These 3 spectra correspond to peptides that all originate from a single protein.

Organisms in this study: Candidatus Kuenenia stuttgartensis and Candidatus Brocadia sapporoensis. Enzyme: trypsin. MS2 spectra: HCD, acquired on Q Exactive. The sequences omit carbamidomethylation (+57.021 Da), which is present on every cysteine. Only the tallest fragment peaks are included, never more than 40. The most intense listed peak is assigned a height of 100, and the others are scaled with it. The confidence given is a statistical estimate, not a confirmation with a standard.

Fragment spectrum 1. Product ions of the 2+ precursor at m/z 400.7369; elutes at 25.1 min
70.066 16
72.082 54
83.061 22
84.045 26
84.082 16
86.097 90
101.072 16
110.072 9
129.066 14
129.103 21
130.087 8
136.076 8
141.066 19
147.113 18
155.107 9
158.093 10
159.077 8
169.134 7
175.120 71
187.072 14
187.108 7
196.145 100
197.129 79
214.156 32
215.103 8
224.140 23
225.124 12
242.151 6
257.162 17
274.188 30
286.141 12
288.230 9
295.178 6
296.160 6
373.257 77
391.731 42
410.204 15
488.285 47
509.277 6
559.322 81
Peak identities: y1 175.120; y2 274.188; y3 373.257; y4 488.285; y5 559.322; b2 242.151; y1-NH3 158.093; y2-NH3 257.162; b2-H2O 224.140; b2-NH3 225.124; b3-H2O 295.178; b3-NH3 296.160; b4-H2O 410.204; b5-H2O 509.277; a1 101.072; a2 214.156; parent-H2O^2 391.731; int AD-CO 159.077; int AD 187.072; int DV-CO 187.108; int DV 215.103; int ADV 286.141; immonium V 72.082; immonium Q-NH3 84.045; immonium L/I 86.097
Candidates, best first: {"QLADVVR": "99%"}

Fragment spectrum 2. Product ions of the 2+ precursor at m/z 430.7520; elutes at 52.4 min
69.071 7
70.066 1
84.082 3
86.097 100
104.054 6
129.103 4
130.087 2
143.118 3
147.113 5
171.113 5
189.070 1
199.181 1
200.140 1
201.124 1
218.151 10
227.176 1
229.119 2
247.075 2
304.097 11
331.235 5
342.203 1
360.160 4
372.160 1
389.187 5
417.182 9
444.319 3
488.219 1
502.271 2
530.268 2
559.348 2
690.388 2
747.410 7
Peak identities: y1 147.113; y2 218.151; y3 331.235; y4 444.319; y5 559.348; y6 690.388; y7 747.410; b2 171.113; b4 417.182; b5 530.268; y1-H2O 129.103; y1-NH3 130.087; y2-H2O 200.140; y2-NH3 201.124; a2 143.118; a4 389.187; a5 502.271; int GM 189.070; int LI-CO 199.181; int LI 227.176; int DL 229.119; int MD 247.075; int GMD 304.097; int DLI 342.203; int MDL 360.160; immonium K-NH3 84.082; immonium L/I 86.097; immonium M 104.054
Candidates, best first: {"IGMDLIAK": "99%"}

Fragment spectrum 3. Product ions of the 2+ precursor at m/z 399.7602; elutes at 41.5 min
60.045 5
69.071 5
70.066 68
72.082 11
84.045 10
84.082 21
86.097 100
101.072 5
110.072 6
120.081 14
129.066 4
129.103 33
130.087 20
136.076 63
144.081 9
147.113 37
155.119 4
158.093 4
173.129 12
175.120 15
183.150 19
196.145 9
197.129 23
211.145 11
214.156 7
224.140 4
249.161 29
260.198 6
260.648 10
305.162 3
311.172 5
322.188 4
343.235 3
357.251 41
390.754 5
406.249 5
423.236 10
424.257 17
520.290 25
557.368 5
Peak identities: y1 147.113; y2 260.198; y3 357.251; y5 557.368; y1-H2O 129.103; y1-NH3 130.087; b2-H2O 224.140; b3-H2O 311.172; b4-H2O 424.257; a1 101.072; a2 214.156; parent-H2O^2 390.754; int IP-CO 183.150; int IP 211.145; immonium S 60.045; immonium P 70.066; immonium Q-NH3 84.045; immonium K-NH3 84.082; immonium L/I 86.097
Candidates, best first: {"QLSIPIK": "95%"}

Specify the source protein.
Chaperonin GroEL (groEL, Q1PY41, Kuenenia stuttgartiensis).

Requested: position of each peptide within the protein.
QLADVVR (22-28), QLSIPIK (133-139), IGMDLIAK (439-446).

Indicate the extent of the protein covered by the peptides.
They cover 22 of 539 residues (4%).